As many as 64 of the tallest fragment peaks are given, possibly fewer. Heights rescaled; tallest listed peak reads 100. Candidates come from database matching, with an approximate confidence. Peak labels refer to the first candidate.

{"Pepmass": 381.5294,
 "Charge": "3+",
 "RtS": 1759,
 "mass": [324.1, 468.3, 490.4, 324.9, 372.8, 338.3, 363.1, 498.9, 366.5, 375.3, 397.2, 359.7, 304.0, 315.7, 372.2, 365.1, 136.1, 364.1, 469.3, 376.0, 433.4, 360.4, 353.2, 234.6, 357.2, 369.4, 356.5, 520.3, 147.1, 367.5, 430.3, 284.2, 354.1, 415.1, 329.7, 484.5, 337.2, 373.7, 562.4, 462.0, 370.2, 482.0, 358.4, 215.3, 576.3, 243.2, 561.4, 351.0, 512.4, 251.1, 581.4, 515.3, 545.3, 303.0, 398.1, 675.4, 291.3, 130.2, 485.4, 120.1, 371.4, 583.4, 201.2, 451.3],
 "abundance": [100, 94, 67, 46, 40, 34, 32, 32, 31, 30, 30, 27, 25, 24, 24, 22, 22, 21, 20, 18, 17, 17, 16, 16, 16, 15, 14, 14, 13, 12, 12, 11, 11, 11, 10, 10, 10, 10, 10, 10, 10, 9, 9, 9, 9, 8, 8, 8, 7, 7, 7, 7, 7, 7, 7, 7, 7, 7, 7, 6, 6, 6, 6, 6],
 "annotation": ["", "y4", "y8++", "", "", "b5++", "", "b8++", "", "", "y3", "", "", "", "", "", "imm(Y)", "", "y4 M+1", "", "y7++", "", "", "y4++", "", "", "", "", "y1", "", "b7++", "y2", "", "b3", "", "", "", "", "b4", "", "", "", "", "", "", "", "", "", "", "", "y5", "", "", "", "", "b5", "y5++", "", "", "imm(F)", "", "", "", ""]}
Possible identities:
  YNHFLAIHQ [0.99]
Chemical formula: C54H75N15O13
Monoisotopic mass: 1141.5669 Da
Error: -0.4 ppm
Intensity explained: 35%
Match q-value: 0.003
Peptide ends: one end was not made by the enzyme

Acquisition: The instrument in this experiment was Orbitrap Fusion ETD; ions were fragmented by CID. MS2 resolution: low (0.5 m/z tolerance). No biological sample was used; the peptides were synthesised.